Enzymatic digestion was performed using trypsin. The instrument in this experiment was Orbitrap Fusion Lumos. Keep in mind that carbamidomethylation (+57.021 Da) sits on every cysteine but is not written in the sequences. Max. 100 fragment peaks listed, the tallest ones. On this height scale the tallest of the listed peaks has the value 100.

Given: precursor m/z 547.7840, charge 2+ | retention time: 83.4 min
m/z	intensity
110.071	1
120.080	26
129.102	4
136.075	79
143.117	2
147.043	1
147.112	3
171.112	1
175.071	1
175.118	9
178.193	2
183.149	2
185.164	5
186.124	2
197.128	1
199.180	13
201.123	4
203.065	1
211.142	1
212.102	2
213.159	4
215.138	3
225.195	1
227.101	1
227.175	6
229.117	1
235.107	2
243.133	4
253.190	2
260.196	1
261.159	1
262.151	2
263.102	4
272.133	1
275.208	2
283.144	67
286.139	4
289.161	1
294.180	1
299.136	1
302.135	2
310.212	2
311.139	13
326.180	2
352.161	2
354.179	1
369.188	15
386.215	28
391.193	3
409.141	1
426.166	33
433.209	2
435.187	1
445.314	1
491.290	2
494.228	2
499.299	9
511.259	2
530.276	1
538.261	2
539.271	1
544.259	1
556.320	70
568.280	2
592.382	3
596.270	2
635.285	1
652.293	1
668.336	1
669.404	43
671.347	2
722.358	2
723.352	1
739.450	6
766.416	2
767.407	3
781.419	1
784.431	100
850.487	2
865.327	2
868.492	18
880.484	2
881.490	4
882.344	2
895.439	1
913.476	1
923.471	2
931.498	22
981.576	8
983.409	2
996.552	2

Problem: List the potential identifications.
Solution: {"YFDLGLPNR": "99%"}

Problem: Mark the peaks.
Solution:
y7 784.431
immonium Y 136.075
y5 556.320
a2 283.144
y6 669.404
b3 426.166
y3 386.215
immonium F 120.080
y8 931.498
y3-NH3 369.188
b2 311.139
y1 175.118
y4 499.299
internal DL-CO 201.123
internal DLG 286.139
internal FD 263.102
y7-NH3 767.407
internal LG-CO 143.117
b5 596.270
y7-H2O 766.416
internal FD-CO 235.107
internal FDLG 433.209
internal PN 212.102
internal LP-CO 183.149
a5 568.280
y2-NH3 272.133
internal DL 229.117
precursor-NH3++ 539.271
y2 289.161
internal LP 211.142
internal LG 171.112

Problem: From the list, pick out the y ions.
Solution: y1, y2, y3, y4, y5, y6, y7 and y8.

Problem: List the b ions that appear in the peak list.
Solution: b2, b3 and b5.